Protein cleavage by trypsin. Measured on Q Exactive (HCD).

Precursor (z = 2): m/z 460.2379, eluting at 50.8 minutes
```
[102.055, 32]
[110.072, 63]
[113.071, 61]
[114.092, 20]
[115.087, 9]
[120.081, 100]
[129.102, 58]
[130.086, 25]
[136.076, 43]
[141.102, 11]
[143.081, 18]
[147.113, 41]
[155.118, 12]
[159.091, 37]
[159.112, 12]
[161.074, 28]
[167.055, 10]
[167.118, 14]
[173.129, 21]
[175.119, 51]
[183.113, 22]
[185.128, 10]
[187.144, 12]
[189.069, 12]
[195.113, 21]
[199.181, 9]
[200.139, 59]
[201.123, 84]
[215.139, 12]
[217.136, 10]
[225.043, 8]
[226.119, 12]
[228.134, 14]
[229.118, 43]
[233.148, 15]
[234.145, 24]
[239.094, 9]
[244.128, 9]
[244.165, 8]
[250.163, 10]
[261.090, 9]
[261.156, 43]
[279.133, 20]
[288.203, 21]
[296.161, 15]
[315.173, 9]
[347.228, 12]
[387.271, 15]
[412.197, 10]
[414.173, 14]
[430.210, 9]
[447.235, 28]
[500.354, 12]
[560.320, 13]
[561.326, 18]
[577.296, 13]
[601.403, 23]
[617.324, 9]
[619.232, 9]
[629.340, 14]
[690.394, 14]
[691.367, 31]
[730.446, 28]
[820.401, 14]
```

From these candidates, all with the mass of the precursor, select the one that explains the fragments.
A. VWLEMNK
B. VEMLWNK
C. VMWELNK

B fits best.

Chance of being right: 0.99
Fragment ions:
102.055  imm. E
129.102  y(1)-H2O
130.086  y(1)-NH3
147.113  y(1)
159.091  imm. W
201.123  a(2)
229.118  b(2)
244.128  y(2)-NH3
261.156  y(2)
430.210  y(3)-NH3
447.235  y(3)
560.320  y(4)
820.401  y(6)